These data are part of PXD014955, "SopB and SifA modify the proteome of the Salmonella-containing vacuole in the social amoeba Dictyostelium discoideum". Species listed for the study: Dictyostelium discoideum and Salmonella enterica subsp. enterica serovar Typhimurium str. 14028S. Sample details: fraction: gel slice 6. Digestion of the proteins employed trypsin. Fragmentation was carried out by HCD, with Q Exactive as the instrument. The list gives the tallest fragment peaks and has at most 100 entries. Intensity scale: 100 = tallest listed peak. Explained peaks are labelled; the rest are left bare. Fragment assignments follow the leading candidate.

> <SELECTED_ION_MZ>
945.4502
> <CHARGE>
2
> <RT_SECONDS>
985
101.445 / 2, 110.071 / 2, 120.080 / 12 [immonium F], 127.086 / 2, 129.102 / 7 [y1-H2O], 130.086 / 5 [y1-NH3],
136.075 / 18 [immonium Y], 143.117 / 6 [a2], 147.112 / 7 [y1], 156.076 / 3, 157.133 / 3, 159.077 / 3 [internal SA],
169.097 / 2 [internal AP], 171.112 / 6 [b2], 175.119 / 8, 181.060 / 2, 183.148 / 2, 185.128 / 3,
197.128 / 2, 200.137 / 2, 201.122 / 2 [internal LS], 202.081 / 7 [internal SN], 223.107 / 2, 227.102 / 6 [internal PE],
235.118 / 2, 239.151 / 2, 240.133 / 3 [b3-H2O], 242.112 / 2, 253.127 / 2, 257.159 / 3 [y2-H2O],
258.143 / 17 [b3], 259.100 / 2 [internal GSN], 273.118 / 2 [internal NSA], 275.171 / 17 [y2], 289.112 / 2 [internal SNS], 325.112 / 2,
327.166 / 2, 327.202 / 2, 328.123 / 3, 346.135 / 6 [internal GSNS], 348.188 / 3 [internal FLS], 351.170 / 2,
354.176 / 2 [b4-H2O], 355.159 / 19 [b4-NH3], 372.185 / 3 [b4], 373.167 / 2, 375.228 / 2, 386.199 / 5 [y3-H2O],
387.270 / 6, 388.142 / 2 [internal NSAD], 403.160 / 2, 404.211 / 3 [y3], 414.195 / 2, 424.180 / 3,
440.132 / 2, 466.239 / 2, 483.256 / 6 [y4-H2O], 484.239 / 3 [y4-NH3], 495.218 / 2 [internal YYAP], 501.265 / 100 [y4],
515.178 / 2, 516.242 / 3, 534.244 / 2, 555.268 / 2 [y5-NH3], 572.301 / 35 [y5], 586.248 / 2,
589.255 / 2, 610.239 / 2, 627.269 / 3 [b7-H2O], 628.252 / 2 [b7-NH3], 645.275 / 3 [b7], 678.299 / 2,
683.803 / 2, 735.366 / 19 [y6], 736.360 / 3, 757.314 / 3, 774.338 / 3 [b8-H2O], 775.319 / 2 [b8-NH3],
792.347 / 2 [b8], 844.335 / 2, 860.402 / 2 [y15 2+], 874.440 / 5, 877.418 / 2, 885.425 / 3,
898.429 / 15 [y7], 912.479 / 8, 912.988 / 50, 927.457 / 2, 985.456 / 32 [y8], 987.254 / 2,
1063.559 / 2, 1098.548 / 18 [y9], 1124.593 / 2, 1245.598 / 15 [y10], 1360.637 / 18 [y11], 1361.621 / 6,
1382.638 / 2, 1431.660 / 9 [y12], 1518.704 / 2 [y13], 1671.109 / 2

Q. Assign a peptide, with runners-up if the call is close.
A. IGSNSADFLSYYAPEQK [almost certain]

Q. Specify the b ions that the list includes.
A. b2, b3, b4, b7 and b8.

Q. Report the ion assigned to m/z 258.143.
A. The peak at m/z 258.143 is b3: the first 3 residues (IGS), charge 1+.

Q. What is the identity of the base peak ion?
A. m/z 501.265: y4, the last 4 residues (PEQK), charge 1+.